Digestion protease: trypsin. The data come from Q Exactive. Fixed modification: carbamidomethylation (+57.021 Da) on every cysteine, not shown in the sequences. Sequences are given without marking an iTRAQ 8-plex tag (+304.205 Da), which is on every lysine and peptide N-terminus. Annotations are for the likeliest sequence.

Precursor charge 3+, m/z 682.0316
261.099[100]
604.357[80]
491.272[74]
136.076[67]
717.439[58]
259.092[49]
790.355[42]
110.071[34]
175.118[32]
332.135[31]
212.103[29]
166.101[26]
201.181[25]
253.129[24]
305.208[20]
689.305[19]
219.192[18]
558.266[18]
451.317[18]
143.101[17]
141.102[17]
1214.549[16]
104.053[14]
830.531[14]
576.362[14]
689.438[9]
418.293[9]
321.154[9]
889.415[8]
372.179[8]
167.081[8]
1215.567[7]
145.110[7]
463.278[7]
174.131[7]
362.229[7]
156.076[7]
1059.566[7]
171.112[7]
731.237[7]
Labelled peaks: y1 175.118, y4 558.266, y5 689.305, y6 790.355, y7 889.415, y11 1214.549, b1 362.229, b2 491.272, b3 604.357, b4 717.439, b5 830.531, y2-NH3 321.154, a2 463.278, a3 576.362, internal-IG 171.112, internal-PN 212.103, imm. M 104.053, imm. Y 136.076, intact tag 305.208
Top candidate: GEILIGGPNVTMGYYR - 99%
Monoisotopic mass: 2043.0766 Da | Precursor mass error: -1.8 ppm | Explained intensity: 55% | Backbone bonds with an ion: 10 of 15 | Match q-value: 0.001 | Source protein: long-chain-fatty-acid--CoA ligase (ACSL4, A0A5J6BAJ4) | Position in protein: 512-527